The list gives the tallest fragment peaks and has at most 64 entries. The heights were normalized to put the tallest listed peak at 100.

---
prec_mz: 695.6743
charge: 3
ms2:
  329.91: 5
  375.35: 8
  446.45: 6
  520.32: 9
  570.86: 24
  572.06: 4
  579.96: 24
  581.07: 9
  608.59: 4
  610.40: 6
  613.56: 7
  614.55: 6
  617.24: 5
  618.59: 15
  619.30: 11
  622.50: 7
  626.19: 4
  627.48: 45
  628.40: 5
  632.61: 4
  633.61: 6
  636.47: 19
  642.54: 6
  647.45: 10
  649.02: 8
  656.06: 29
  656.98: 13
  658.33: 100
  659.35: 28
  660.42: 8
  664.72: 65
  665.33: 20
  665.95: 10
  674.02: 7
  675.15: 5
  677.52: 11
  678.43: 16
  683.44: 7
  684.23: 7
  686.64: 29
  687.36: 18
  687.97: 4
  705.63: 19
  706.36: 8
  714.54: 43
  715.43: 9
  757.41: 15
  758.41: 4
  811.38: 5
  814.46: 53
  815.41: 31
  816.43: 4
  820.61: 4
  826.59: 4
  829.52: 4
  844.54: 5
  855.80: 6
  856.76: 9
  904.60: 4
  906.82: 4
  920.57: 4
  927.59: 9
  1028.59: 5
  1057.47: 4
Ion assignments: 375.35 y3 +PMK | 446.45 y4 +A | 658.33 y6 +PD | 757.41 y7 +V | 814.46 y8 +G | 927.59 y9 +L | 1028.59 y10 +T | 1057.47 b9 | 579.96 b10++ +T | 636.47 b11++ +L | 664.72 b12++ +G | 714.54 b13++ +V | 820.61 b15++ +PD | 904.60 b17++ +AP | 520.32 b9-H2O++ | 570.86 b10-H2O++ | 627.48 b11-H2O++ | 656.06 b12-H2O++ | 705.63 b13-H2O++ | 659.35 y6 iso1 | 758.41 y7 iso1 | 815.41 y8 iso1
Suggested sequence: NGEIHQQSYTLGVPDAPMK (highly likely, 90%)
Modifications: none; Theoretical neutral mass: 2083.9997 Da; Share of listed intensity explained: 62%; Cleavages seen: 8 of 18; Stretches of unproven order: N1-Y9, P14-D15, M18-K19

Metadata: Species in the dataset: Bathymodiolus thermophilus and Bathymodiolus azoricus. Experimental condition: material: gill tissue. Proteolytic enzyme: trypsin. Fragment tolerance: 0.5 m/z.